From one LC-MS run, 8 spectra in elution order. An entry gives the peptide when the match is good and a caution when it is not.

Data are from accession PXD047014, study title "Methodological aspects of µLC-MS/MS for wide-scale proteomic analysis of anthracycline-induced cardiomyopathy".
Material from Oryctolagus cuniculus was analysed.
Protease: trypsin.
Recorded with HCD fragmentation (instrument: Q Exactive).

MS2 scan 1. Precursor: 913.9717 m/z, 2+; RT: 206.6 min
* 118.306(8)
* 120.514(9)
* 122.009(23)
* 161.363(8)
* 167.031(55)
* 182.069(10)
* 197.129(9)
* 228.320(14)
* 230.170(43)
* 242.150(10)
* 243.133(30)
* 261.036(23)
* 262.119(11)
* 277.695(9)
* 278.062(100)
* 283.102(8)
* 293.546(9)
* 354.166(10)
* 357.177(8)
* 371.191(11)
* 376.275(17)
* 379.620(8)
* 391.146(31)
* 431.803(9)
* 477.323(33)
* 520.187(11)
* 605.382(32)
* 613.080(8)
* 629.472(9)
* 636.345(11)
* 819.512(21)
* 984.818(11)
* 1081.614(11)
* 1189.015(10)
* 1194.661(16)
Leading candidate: C[Methylthio]QLEINFNTLQTK[TMT6plex] - 99%
PTMs: methylthio (MMTS) blocking on C1 and a TMT 6/10/11-plex tag on K13
Theoretical neutral mass: 1825.9269 Da
Mass error: +1.0 ppm
Explained intensity: 65%
Fragment annotation:
mz,ion
278.062,b2
230.170,tag ion
477.323,y2
605.382,y3
391.146,b3
243.133,int LE
122.009,a1
261.036,b2-NH3
819.512,y5
376.275,y1
1194.661,y8
371.191,int QLE
262.119,int NF
520.187,b4
242.150,int QL
357.177,int EIN

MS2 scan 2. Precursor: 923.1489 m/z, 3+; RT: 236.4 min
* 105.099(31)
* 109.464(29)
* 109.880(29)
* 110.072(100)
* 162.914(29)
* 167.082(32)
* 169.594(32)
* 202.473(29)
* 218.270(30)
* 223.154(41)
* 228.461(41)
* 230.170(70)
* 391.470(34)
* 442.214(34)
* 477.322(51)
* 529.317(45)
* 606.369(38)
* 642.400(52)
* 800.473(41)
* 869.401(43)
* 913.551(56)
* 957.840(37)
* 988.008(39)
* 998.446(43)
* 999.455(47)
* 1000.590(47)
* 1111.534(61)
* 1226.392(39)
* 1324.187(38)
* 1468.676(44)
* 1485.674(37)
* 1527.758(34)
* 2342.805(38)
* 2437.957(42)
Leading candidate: [TMT6plex]-DALLSALSIQNYHLEC[Methylthio]NETK[TMT6plex] with an M+1 precursor - 98%
PTMs: a TMT 6/10/11-plex tag on the N-terminus, methylthio (MMTS) blocking on C16 and a TMT 6/10/11-plex tag on K20
Theoretical neutral mass: 2765.4134 Da
Explained intensity: 48%
Fragment annotation:
mz,ion
110.072,imm H
230.170,tag ion
1111.534,y7
913.551,b7
642.400,b4
477.322,y2
1000.590,b8
999.455,y6 M+1
529.317,b3
998.446,y6
869.401,y5
800.473,b6
606.369,y3

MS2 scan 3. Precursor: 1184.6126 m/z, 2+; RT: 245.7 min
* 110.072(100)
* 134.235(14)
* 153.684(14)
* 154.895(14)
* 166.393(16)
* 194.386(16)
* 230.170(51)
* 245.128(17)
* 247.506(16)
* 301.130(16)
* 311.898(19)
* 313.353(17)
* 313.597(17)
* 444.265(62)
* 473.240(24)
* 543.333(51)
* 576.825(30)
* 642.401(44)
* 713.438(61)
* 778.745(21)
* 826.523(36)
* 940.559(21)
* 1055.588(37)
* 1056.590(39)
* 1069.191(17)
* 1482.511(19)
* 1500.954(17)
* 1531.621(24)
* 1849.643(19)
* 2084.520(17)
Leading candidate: [TMT6plex]-VDVVAINDPFIDLHYM[Oxidation]VY - 80%
Fragment annotation:
mz,ion
110.072,imm H
444.265,b2
713.438,b5
230.170,tag ion
543.333,b3
642.401,b4
1056.590,b8 M+1
1055.588,b8
826.523,b6
473.240,int DPFI
940.559,b7
245.128,int PF
301.130,int HY

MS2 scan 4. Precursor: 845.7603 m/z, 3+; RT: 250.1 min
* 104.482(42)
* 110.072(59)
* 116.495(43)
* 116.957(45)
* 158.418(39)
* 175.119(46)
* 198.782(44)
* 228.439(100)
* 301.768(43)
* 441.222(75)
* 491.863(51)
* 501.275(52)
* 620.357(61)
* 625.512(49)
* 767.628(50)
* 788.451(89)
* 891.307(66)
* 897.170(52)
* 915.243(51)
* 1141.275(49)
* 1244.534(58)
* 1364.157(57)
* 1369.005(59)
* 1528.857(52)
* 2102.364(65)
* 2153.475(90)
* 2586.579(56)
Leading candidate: [TMT6plex]-NYLPAIN[Deamidated]GIVFLVDC[Methylthio]ADHER - 75%
Fragment annotation:
mz,ion
788.451,b5
441.222,y3
891.307,y7
620.357,b3
110.072,imm H
1528.857,b12-NH3
175.119,y1

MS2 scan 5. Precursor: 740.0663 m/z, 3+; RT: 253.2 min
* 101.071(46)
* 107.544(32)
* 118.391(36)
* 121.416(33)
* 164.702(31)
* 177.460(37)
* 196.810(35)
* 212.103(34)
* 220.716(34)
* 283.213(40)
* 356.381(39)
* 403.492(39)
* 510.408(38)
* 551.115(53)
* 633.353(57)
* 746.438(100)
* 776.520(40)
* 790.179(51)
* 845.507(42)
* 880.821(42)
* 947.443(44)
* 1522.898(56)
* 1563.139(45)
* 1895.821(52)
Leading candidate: [TMT6plex]-FQQLVQQVALGAMLHC[Methylthio]R with an M+1 precursor - 50%
Fragment annotation:
mz,ion
746.438,b4
633.353,b3
101.071,imm Q
845.507,b5

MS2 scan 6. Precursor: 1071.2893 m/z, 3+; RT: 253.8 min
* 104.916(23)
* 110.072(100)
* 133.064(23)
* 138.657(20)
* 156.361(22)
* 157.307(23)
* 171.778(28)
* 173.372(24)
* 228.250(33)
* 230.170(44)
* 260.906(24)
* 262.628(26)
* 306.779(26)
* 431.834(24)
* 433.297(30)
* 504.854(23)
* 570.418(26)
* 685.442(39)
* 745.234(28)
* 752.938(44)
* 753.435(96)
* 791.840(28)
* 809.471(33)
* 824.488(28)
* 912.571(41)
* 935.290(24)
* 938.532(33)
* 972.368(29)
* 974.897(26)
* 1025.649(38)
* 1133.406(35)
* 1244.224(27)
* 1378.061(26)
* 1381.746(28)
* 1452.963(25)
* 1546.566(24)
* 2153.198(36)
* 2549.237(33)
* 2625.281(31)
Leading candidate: [TMT6plex]-LVATALNLHGGIDILVSNAAVNPFFGK[TMT6plex] with an M+2 precursor - 65%; [TMT6plex]-LVATALNLHGGIDILVSN[Deamidated]AAVNPFFGK[TMT6plex] with an M+1 precursor - 25%
The extra dalton could be deamidation or an isotope peak.
Fragment annotation (best match):
mz,ion
110.072,imm H
753.435,b13²⁺ M+1
752.938,b13²⁺
230.170,tag ion
912.571,b7
685.442,b5
1025.649,b8
809.471,b14²⁺
938.532,y6
433.297,y2
824.488,y5

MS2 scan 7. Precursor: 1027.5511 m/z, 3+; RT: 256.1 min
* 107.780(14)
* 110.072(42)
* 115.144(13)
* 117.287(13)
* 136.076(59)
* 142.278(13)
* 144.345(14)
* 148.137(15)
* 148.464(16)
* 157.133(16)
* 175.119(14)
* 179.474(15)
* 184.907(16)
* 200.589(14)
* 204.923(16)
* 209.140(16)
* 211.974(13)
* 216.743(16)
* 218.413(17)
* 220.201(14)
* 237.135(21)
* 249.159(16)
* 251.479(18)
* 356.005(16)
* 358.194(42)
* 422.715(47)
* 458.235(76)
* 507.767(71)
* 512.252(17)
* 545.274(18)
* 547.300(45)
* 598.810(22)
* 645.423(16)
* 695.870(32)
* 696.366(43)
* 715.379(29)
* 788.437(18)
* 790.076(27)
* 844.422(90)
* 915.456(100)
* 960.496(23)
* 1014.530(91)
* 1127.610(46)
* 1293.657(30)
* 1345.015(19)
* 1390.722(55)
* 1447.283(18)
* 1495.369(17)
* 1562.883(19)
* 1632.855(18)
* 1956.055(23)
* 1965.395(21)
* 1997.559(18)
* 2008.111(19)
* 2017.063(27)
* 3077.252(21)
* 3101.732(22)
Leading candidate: [TMT6plex]-AEDVAEAVIYVLSTPPHVQIGDIQMR - 90%
PTMs: a TMT 6/10/11-plex tag on the N-terminus
Theoretical neutral mass: 3079.6215 Da
Mass error: +3.2 ppm
Explained intensity: 48%
Fragment annotation:
mz,ion
915.456,b7
1014.530,b8
844.422,b6
136.076,imm Y
1390.722,y12
1127.610,b9
547.300,y4
696.366,y12²⁺ M+1
110.072,imm H
695.870,y12²⁺
1293.657,y11
715.379,b5
960.496,y8
598.810,y10²⁺
237.135,int HV
545.274,b3
209.140,int HV-CO
175.119,y1

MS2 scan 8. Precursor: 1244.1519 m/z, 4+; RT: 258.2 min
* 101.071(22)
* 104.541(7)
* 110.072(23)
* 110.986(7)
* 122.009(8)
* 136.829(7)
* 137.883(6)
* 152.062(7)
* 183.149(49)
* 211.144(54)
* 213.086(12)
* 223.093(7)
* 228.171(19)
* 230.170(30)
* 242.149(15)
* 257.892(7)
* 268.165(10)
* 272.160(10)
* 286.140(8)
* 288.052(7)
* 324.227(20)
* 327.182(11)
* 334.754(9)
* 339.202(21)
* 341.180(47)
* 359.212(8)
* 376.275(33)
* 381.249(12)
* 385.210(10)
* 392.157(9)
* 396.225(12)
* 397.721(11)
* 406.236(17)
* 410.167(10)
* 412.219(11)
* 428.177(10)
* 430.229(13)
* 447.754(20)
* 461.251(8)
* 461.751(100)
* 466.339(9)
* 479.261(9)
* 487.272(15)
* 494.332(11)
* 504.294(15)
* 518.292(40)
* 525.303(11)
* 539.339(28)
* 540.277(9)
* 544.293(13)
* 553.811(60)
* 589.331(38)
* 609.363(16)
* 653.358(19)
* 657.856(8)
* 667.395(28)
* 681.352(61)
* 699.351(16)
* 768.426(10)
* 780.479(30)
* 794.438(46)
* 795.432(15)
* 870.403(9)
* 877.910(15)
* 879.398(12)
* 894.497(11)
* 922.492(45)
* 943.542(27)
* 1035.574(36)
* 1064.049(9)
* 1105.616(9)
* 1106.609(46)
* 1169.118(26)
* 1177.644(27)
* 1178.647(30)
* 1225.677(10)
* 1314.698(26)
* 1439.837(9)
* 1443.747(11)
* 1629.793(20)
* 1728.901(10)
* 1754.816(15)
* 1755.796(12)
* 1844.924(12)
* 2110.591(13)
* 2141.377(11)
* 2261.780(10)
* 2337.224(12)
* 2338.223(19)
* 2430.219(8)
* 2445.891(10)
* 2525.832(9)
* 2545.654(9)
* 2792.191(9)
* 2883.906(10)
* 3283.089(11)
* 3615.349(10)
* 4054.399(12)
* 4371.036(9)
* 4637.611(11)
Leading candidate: [TMT6plex]-EQGHLQIAAC[Methylthio]ANQDPLQGTTGLIPLLGIDVWEHAYYLQYK[TMT6plex] with an M+2 precursor - 98%
PTMs: a TMT 6/10/11-plex tag on the N-terminus, methylthio (MMTS) blocking on C10 and a TMT 6/10/11-plex tag on K40
Theoretical neutral mass: 4970.5505 Da
Explained intensity: 72%
Fragment annotation:
mz,ion
461.751,b6²⁺
681.352,b4
553.811,b8²⁺
211.144,int PL
183.149,int PL-CO
341.180,b4²⁺
1106.609,b8
794.438,b5
922.492,b6
518.292,b7²⁺
589.331,b9²⁺
1035.574,b7
376.275,y1
780.479,y4
1178.647,b9 M+1
230.170,tag ion
667.395,y3
539.339,y2
1177.644,b9
943.542,y5
1314.698,y8
1169.118,y17²⁺
110.072,imm H
101.071,imm Q
339.202,int PLQ
324.227,int LIP
2338.223,y17 M+1
653.358,a4
609.363,int PLLGID
699.351,b11²⁺
1754.816,b14
242.149,int LQ
877.910,b14²⁺
487.272,b2
544.293,b3
213.086,int DP
381.249,int GLIP
396.225,int PLQG
2337.224,y17
1443.747,y9
894.497,a6
494.332,int PLLGI
397.721,b5²⁺
1225.677,y18²⁺
385.210,int GIDV
1728.901,y11
272.160,int TGL
1064.049,y15²⁺
359.212,b1
286.140,int GID
657.856,y8²⁺